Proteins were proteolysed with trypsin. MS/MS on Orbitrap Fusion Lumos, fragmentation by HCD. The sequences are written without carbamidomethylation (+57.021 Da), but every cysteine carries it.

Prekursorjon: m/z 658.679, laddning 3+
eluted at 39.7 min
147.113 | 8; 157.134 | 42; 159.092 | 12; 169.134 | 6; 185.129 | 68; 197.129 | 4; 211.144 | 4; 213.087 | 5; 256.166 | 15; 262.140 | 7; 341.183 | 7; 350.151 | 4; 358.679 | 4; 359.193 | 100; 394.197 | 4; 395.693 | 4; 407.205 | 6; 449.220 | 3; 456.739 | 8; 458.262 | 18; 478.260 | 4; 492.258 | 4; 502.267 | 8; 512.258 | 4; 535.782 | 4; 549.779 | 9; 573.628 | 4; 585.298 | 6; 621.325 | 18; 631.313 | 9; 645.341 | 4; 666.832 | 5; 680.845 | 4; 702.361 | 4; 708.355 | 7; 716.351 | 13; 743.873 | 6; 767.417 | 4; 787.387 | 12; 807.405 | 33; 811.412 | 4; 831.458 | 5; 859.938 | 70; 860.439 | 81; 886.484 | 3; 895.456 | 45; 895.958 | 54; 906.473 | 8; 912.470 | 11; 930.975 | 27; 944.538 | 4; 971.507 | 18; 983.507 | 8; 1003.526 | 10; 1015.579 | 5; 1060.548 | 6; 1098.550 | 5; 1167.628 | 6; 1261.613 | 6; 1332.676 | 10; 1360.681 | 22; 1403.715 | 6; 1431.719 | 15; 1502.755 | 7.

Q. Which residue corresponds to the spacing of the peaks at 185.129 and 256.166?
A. Gap: 71.037 | Match: alanine (A) | Residue mass: 71.037

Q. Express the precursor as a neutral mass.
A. Neutral mass = 3 × (m/z − 1.00728) = 1973.015 Da.

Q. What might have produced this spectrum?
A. LAAPGRSNFGPVWYVPDK
Posterior probability: 0.99
Alternatives: none found

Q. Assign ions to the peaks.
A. 147.113 is y1; 157.134 is a2; 159.092 is imm. W; 169.134 is PV-28 internal; 185.129 is b2; 197.129 is PV internal; 213.087 is PD internal; 256.166 is b3; 262.140 is y2; 341.183 is y3-18; 350.151 is WY internal; 359.193 is y3; 395.693 is y6-17(2+); 449.220 is VWY internal; 458.262 is y4; 502.267 is y8(2+); 512.258 is PGRSN internal; 573.628 is y15(3+); 621.325 is y5; 645.341 is PVWYV internal; 767.417 is b8; 807.405 is y6; 811.412 is y14(2+); 859.938 is y15(2+); 860.439 is y15(2+) M+1; 895.456 is y16(2+); 895.958 is y16(2+) M+1; 906.473 is y7; 930.975 is y17(2+); 971.507 is b10; 1003.526 is y8; 1060.548 is y9; 1167.628 is b12